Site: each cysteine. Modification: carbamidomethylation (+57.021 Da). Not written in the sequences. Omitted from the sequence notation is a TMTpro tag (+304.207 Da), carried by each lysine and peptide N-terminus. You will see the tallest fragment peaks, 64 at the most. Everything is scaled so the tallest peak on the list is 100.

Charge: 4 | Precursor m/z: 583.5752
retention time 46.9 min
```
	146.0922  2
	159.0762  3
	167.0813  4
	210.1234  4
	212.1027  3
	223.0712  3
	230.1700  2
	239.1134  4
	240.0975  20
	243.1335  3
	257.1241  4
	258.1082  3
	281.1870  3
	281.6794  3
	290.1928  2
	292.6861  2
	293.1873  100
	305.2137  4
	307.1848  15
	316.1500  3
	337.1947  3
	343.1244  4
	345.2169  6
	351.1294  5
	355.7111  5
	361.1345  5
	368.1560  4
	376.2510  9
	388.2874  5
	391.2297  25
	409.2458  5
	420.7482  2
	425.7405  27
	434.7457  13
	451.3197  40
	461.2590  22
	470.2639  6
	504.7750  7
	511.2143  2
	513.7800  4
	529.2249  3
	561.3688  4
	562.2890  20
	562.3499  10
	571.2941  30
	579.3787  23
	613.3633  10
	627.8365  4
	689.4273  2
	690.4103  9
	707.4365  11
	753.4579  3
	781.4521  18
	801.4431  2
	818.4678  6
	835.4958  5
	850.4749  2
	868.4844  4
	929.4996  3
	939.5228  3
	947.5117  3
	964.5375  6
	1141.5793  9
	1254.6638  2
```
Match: RSANT[+79.9663]QVVREVQQK [low]; else RS[+79.9663]ANTQVVREVQQK [very low]
Observed mass: 2330.272 Da
Ion assignments (top candidate): 281.6794 is y(2)-NH3²⁺ | 290.1928 is y(2)²⁺ | 305.2137 is tag ion | 451.3197 is y(1) | 561.3688 is y(2)-H2O | 562.3499 is y(2)-NH3 | 579.3787 is y(2) | 689.4273 is y(3)-H2O | 690.4103 is y(3)-NH3 | 707.4365 is y(3)

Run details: Origin (species): Homo sapiens. The study builds a human iPSC-derived sensory neuron model of paclitaxel-induced axon degeneration and screens kinase inhibitors for neuroprotection, identifying STE20 kinases (MAP4K4, MINK1, TNIK) as targets. This dataset holds the 24 high-pH reversed-phase fractions of one TMTpro 18plex phosphoproteome multiplex, in which the compared conditions are mixed within each run. Proteolysis was carried out with trypsin. MS2 spectra: HCD, acquired on Orbitrap Ascend.